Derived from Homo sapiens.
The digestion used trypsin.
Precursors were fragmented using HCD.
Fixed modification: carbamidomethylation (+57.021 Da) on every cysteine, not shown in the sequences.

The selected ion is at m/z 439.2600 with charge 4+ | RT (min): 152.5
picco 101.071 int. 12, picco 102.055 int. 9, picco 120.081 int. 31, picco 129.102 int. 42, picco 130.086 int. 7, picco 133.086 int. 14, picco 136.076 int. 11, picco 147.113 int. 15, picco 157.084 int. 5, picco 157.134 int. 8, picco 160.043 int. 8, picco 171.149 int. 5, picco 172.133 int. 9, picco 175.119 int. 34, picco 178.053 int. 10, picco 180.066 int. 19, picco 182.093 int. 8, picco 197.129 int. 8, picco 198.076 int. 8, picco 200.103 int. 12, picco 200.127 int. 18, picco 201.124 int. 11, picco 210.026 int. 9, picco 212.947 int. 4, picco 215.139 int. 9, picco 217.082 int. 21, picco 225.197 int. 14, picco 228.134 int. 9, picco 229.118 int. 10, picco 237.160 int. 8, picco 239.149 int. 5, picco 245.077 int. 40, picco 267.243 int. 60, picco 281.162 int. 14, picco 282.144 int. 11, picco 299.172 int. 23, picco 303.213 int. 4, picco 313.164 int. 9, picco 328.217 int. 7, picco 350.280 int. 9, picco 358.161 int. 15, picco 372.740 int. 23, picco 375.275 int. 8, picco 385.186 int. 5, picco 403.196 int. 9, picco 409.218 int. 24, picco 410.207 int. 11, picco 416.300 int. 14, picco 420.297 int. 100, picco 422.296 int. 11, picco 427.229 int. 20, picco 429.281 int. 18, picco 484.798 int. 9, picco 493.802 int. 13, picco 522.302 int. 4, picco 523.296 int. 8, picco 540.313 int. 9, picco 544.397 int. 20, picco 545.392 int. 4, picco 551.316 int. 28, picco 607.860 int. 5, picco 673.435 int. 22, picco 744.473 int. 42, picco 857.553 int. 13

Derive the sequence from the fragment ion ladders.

The precursor has m/z 439.2600 and charge 4+, which gives a neutral mass of 1753.011 Da.

Beginning at water plus a proton (19.018), read the y ions from the C-terminus:
y1 175.119: +156.101 = R
y2 303.213: +128.094 = K
y3 416.300: +113.087 = L/I
y4 544.397: +128.097 = K
y5 673.435: +129.038 = E
y6 744.473: +71.038 = A
y7 857.553: +113.080 = L/I
From: last y ion; to: whole peptide (MH+); difference: 896.47 = unidentified residues

Series: b; read from: N-terminus; start: a proton (1.007):
b2 200.103: +199.096 = a gap consistent with A + Q
b3 299.172: +99.069 = V
b4 427.229: +128.057 = Q
b5 540.313: +113.084 = L/I

Given the precursor mass, the b ion at 540.313 and the y ion at 857.553 break bonds that are 357.16 apart: unidentified residues

Reading, N- to C-terminus: [199.096 Da]VQL[357.16 Da]LAEKLKR (unresolved stretches are given as masses). L stands for leucine or isoleucine, which have the same mass.

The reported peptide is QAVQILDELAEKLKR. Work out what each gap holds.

Gap 199.096 -> QA (199.096)
Gap 357.16 -> LDE (357.154)
The whole peptide comes to 1753.010 Da, against 1753.011 measured.

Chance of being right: 99%
Assigned peaks: a1 at 101.07, imm. E at 102.06, y1 at 175.12, b2-H2O at 182.09, b2 at 200.10, internal LD-CO at 201.12, internal DE-CO at 217.08, internal VQ at 228.13, internal LD at 229.12, internal DE at 245.08, b3-H2O at 281.16, b3-NH3 at 282.14, b3 at 299.17, y2 at 303.21, y5-H2O(2+) at 328.22, internal LDE at 358.16, y6(2+) at 372.74, b4-H2O at 409.22, b4-NH3 at 410.21, y3 at 416.30, b4 at 427.23, y7(2+) at 429.28, y8-H2O(2+) at 484.80, y8(2+) at 493.80, b5-H2O at 522.30, b5 at 540.31, y4 at 544.40, y9(2+) at 551.32, y10(2+) at 607.86, y5 at 673.44, y6 at 744.47, y7 at 857.55